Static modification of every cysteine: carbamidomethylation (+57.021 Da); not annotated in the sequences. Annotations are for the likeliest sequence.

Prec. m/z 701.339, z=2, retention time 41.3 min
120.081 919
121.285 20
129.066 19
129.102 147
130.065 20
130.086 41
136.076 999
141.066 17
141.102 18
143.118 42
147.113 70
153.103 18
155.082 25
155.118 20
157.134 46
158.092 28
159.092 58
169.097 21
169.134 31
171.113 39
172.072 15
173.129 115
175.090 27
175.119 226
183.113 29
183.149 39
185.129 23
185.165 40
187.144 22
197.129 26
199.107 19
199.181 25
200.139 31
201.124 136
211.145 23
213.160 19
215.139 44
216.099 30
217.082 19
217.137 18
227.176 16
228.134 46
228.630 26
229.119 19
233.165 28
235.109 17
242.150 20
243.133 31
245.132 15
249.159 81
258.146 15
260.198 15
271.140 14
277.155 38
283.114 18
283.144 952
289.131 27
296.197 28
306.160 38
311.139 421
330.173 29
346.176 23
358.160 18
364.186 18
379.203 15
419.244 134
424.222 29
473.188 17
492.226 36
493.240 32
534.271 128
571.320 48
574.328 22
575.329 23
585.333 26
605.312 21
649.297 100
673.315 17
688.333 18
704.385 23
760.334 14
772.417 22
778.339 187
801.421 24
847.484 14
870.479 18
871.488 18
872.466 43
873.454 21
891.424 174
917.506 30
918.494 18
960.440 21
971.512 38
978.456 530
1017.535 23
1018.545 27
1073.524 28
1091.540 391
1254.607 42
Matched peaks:
| m/z | ion |
|---|---|
| 175.119 | y1 +R |
| 306.160 | y2 +M |
| 419.244 | y3 +L |
| 534.271 | y4 +D |
| 649.297 | y5 +D |
| 778.339 | y6 +E |
| 891.424 | y7 +L |
| 978.456 | y8 +S |
| 1091.540 | y9 +L |
| 1254.607 | y10 +Y |
| 311.139 | b2 +FY |
| 424.222 | b3 +L |
| 158.092 | y1-NH3 |
| 289.131 | y2-NH3 |
| 760.334 | y6-H2O |
| 960.440 | y8-H2O |
| 1073.524 | y9-H2O |
| 493.240 | b4-H2O |
| 283.144 | a2 |
| 173.129 | int LS-CO |
| 183.113 | int LS-H2O |
| 201.124 | int LS |
| 215.139 | int LE-CO |
| 217.137 | int LM-CO |
| 229.119 | int DL |
| 243.133 | int LE |
| 245.132 | int LM |
| 249.159 | int YL-CO |
| 277.155 | int YL |
| 346.176 | int YLS-H2O |
| 358.160 | int LED |
| 364.186 | int YLS |
| 473.188 | int LEDD |
| 120.081 | Imm-F |
| 136.076 | Imm-Y |
Possible peptides:
#1 FYLSLEDDLMR | very strong
PTMs: none
Molecular formula: C63H96N14O20S
Theoretical neutral mass: 1400.6646 Da
Matched intensity: 77%
Bond coverage: 10 of 10
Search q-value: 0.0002
Neutral mass: 1400.663 Da

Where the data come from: The proteins were cleaved with trypsin. The spectra come from Q Exactive HF, and fragmentation was by HCD.